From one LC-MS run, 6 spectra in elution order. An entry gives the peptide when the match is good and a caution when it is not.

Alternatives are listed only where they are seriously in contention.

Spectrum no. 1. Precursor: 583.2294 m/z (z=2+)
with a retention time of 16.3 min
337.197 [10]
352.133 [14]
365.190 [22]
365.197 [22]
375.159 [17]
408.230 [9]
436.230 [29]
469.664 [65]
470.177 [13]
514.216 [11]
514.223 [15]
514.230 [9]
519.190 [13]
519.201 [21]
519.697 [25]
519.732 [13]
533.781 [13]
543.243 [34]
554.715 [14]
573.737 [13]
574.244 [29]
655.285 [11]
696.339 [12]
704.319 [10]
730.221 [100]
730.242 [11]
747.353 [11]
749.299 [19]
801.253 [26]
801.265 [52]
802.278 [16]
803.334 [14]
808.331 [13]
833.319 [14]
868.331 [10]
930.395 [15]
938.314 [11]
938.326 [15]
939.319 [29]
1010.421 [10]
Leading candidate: GAVHAPY(+79.97)Y(+79.97)K
ID confidence: 99%
Modifications: phosphorylation on Y7 and phosphorylation on Y8 | Molecular formula: C48H70N12O18P2 | Source protein: TRPM8 channel-associated factor 1 (TCAF1, Q9Y4C2) | Organism: Homo sapiens
Identified fragments:
730.221 → y4+
801.265 → y5+
938.326 → y6+
469.664 → y6++
519.201 → y7++
554.715 → y8++
365.190 → b4+
436.230 → b5+
337.197 → a4+

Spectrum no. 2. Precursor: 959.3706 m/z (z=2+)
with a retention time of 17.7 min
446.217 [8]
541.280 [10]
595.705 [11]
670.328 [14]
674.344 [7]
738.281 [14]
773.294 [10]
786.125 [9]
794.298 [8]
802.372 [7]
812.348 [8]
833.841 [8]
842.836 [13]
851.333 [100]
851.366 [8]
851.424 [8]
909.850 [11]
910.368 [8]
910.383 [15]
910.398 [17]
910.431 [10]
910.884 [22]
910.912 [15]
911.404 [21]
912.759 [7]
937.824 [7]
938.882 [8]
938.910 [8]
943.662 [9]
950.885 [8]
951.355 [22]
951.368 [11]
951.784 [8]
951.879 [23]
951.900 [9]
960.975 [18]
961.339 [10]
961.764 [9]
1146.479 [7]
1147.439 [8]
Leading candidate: TDPENTDY(+79.97)TMEHGATR
ID confidence: 85%
Close rivals: none of these (15%)
Modifications: phosphorylation on Y8 | Molecular formula: C74H113N22O34PS | Source protein: Splicing factor YJU2 (YJU2, Q9BW85) | Organism: Homo sapiens
Identified fragments:
541.280 → y5+
670.328 → y6+
738.281 → y12++
851.333 → y14++
773.294 → b7+
794.298 → y13-NH3++
910.383 → p-H3PO4++
910.884 → p-H3PO4++ M+1

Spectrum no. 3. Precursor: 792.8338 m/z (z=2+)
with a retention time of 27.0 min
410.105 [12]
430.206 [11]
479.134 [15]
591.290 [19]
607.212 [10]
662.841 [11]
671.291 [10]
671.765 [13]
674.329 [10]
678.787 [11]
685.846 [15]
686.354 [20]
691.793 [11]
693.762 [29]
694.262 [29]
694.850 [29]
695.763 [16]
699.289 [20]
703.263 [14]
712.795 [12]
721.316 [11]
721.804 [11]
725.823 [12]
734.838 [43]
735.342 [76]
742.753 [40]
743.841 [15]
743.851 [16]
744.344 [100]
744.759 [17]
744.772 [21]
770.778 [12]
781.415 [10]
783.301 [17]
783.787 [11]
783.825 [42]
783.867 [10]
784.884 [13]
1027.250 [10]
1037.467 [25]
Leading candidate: KPFS(+79.97)VSST(+79.97)PTMSR
ID confidence: 20%
Close rivals: KPFSVSS(+79.97)T(+79.97)PTMSR (10%); KPFSVS(+79.97)ST(+79.97)PTMSR (10%); KPFS(+79.97)VSS(+79.97)TPTMSR (5%); none of these (55%)
Identified fragments for the first candidate:
591.290 → y5+
674.329 → y6-H3PO4+
743.841 → p-H3PO4++
783.825 → p-H2O++

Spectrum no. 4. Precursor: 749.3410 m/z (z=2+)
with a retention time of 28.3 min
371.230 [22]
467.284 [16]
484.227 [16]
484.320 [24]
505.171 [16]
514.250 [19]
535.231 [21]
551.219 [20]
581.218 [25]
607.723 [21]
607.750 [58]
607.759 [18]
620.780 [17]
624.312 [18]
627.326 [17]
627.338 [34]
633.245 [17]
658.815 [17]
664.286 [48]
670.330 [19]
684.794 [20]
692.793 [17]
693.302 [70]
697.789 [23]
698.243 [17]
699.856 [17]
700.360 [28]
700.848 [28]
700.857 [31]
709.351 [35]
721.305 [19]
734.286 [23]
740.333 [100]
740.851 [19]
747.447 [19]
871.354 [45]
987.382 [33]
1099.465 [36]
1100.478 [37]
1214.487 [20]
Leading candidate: IGIDIDHTQSY(+79.97)R
ID confidence: 99%
Modifications: phosphorylation on Y11 | Molecular formula: C61H97N18O24P | Source protein: Msx2-interacting protein (SPEN, Q96T58) | Organism: Homo sapiens
Identified fragments:
505.171 → y3+
633.245 → y4+
734.286 → y5+
871.354 → y6+
1099.465 → y8+
1214.487 → y9+
607.750 → y9++
664.286 → y10++
692.793 → y11++
627.338 → b6+
700.360 → p-H3PO4++
740.333 → p-H2O++
700.857 → p-H3PO4++ M+1

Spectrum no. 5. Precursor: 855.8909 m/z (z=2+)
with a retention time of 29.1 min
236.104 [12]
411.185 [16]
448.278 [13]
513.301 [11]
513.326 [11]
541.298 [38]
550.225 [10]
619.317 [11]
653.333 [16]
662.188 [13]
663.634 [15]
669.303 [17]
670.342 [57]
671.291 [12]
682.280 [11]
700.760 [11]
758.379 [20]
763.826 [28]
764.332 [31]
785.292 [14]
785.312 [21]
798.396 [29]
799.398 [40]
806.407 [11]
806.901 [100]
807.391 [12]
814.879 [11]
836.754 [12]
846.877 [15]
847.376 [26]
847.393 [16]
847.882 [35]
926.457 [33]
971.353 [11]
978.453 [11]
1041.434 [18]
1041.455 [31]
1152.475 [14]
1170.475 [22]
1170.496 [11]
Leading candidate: ALQDLENAASGDAT(+79.97)VR
ID confidence: 45%
Close rivals: ALQDLENAAS(+79.97)GDATVR (45%)
Source protein: Regulation of nuclear pre-mRNA domain-containing protein 1B (RPRD1B, Q9NQG5) | Organism: Homo sapiens
Identified fragments for the first candidate:
785.312 → y7+
1041.434 → y10+
1170.475 → y11+
763.826 → y14++
541.298 → b5+
670.342 → b6+
926.457 → b9+
758.379 → y8-H3PO4+
1152.475 → y11-H2O+
411.185 → b4-NH3+
513.301 → a5+
806.901 → p-H3PO4++
846.877 → p-H2O++
847.376 → p-NH3++
764.332 → y14++ M+1
847.882 → p-NH3++ M+1

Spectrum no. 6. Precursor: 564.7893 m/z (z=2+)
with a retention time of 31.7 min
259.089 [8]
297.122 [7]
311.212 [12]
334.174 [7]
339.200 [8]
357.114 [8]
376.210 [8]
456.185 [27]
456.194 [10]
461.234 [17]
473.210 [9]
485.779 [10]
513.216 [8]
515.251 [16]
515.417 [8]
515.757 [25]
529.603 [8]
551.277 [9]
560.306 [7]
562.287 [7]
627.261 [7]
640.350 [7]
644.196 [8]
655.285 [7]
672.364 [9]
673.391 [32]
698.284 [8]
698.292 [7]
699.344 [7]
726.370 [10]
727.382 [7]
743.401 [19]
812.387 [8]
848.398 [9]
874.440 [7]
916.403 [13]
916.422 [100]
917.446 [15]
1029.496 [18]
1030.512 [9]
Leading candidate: VLY(+79.97)LVQGEK
ID confidence: 99%
Modifications: phosphorylation on Y3 | Molecular formula: C49H82N11O17P | Source protein: Dynactin subunit 4 (DCTN4, Q9UJW0) | Organism: Homo sapiens
Identified fragments:
461.234 → y4+
560.306 → y5+
673.391 → y6+
916.422 → y7+
1029.496 → y8+
515.251 → y8++
456.194 → b3+

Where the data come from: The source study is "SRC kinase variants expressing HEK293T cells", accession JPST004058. The biological material was derived from Homo sapiens. Sample conditions: strain: HEK293T; material: cell lysate; extract: TiO2 phosphopeptide enrichment. Proteolysis: trypsin.